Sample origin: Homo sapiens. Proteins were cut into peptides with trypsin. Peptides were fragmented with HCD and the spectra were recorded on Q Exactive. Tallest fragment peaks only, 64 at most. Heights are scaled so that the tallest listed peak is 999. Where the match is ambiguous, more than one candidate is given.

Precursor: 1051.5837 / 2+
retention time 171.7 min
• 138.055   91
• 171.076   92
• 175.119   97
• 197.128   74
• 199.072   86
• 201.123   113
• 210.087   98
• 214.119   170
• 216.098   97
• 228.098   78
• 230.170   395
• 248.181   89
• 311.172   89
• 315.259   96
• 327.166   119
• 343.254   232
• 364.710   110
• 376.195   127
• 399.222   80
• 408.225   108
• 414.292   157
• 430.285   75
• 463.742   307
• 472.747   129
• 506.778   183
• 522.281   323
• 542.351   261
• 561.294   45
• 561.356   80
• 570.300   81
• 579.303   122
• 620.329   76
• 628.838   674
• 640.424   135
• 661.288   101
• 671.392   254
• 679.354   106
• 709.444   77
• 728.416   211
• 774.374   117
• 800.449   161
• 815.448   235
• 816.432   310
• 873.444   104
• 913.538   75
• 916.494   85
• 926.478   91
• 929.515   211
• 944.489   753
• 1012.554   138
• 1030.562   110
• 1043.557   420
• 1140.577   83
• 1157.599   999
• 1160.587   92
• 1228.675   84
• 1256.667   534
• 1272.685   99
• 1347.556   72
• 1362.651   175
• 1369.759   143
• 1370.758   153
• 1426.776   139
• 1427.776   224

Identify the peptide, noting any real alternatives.
#1 [TMT6plex]-LAQEGSEVNVIGIGTSVVT 0.99

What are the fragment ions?
y2-H2O at 201.123; internal-VN at 214.119; whole tag at 230.170; a1 at 315.259; b1 at 343.254; b2 at 414.292; b3 at 542.351; b4 at 671.392; b5 at 728.416; b6 at 815.448; a7 at 916.494; b7-H2O at 926.478; b7 at 944.489; b8 at 1043.557; b9-NH3 at 1140.577; b9 at 1157.599; a10 at 1228.675; b10 at 1256.667; b11 at 1369.759; b11 isotope at 1370.758; b12 at 1426.776; b12 isotope at 1427.776

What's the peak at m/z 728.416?
The peak at m/z 728.416 is b5: the first 5 residues (LAQEG), charge 1+.

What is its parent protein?
Nicotinate phosphoribosyltransferase (NAPRT, Q6XQN6), residues 366 to 384.

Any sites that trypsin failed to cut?
No.

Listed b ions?
b1, b2, b3, b4, b5, b6, b7, b8, b9, b10, b11 and b12.